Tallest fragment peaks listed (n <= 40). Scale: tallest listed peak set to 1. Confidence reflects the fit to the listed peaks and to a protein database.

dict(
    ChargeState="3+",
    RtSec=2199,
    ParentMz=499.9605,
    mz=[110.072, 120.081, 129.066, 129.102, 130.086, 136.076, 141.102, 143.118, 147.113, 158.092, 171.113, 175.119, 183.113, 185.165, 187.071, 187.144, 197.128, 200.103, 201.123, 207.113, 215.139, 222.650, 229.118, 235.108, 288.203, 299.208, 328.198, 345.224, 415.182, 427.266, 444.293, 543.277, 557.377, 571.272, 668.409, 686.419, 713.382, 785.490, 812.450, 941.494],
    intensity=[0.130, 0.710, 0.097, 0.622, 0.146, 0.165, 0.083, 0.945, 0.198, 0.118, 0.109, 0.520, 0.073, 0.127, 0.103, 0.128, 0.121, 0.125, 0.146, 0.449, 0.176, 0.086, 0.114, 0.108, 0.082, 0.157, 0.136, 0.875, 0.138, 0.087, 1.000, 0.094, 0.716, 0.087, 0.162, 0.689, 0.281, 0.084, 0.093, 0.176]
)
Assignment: [Carbamidomethyl]-LKVGEEVEIVGLR (0.70); else LK[Carbamidomethyl]VGEEVEIVGLR (0.20)
The fragments leave the site open.
Organism: Coprothermobacter proteolyticus
Peaks accounted for under the best match:
175.119: y1
288.203: y2
345.224: y3
444.293: y4
222.650: y4^2
557.377: y5
686.419: y6
785.490: y7
171.113: b1
299.208: b2
713.382: b6
812.450: b7
941.494: b8
158.092: y1-17
328.198: y3-17
427.266: y4-17
668.409: y6-18
141.102: b2-18^2
143.118: a1
187.071: int GE
201.123: int EV-28
229.118: int EV
415.182: int VGEE

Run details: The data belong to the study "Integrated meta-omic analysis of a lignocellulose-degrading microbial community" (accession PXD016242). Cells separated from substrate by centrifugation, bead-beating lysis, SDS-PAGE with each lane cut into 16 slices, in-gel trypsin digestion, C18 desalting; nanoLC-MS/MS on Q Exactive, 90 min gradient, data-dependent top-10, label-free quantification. The sample: organism: SEM1b microbial consortium (Ruminiclostridium thermocellum, Coprothermobacter proteolyticus, Methanothermobacter thermautotrophicus and others); material: cells from culture; medium: spruce cellulose medium; time: 23 h. The sample was digested using trypsin. Peptides were fragmented with HCD and the spectra were recorded on Q Exactive.